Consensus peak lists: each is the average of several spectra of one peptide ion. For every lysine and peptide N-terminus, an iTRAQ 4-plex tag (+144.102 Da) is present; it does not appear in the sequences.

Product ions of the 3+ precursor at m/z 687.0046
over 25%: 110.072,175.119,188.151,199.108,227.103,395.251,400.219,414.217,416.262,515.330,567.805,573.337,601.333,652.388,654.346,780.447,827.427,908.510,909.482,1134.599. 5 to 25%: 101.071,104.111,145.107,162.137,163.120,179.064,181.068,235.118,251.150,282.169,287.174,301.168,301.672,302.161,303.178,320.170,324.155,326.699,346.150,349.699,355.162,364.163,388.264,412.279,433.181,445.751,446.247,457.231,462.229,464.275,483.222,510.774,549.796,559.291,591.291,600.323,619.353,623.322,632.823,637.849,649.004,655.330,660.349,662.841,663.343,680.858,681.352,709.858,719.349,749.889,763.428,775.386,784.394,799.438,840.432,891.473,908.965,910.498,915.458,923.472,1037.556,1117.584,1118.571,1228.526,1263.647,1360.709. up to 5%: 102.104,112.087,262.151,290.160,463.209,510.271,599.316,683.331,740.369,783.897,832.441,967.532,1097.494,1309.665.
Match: HLS(ph)HPEPEQQHVIQR
Estimated probability: 99%
Modified residues: phosphorylation on S3 | Molecular formula: C83[13C]3H136N28[15N]O28P | Source protein: Apoptotic chromatin condensation inducer in the nucleus (Acin1, Q9JIX8) | Protein positions: 708-722 | Stretches of unproven order: S3-H4
Peak assignments: {"101.071": "immonium Q", "110.072": "immonium H", "112.087": "immonium R-NH3", "145.107": "intact tag", "175.119": "y(1)", "199.108": "internal-PE-CO", "227.103": "internal-PE", "235.118": "internal-HP", "282.169": "b(1)", "301.168": "b(4)-H3PO4++", "303.178": "y(2)", "324.155": "internal-PEP", "326.699": "y(5)++", "346.150": "internal-HPE-H2O", "349.699": "b(5)-H3PO4++", "355.162": "internal-PEQ", "364.163": "internal-HPE", "395.251": "b(2)", "414.217": "b(6)-H3PO4++", "416.262": "y(3)", "446.247": "y(7)-NH3++", "463.209": "b(6)++", "464.275": "b(3)-H3PO4", "483.222": "internal-PEQQ", "510.271": "y(8)-H2O++", "510.774": "y(8)-H2O++ 13C", "515.330": "y(4)", "559.291": "y(9)-NH3++", "567.805": "y(9)++", "591.291": "b(9)-H3PO4++", "601.333": "b(4)-H3PO4", "623.322": "y(10)-H2O++", "652.388": "y(5)", "654.346": "p-H3PO4+++", "655.330": "b(10)-H3PO4++", "680.858": "y(11)++", "681.352": "y(11)++ 13C", "719.349": "internal-PEQQHV", "740.369": "y(12)-H2O++", "763.428": "y(6)-NH3", "780.447": "y(6)", "783.897": "y(13)-H3PO4++", "784.394": "y(13)-H3PO4++ 13C", "827.427": "b(6)-H3PO4", "840.432": "y(14)-H3PO4++", "891.473": "y(7)-NH3", "908.510": "y(7)", "1037.556": "y(8)", "1117.584": "y(9)-NH3", "1118.571": "y(9)-NH3 13C", "1134.599": "y(9)", "1263.647": "y(10)", "1360.709": "y(11)"}

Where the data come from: Biological source: Mus musculus. How were the ions fragmented? By HCD.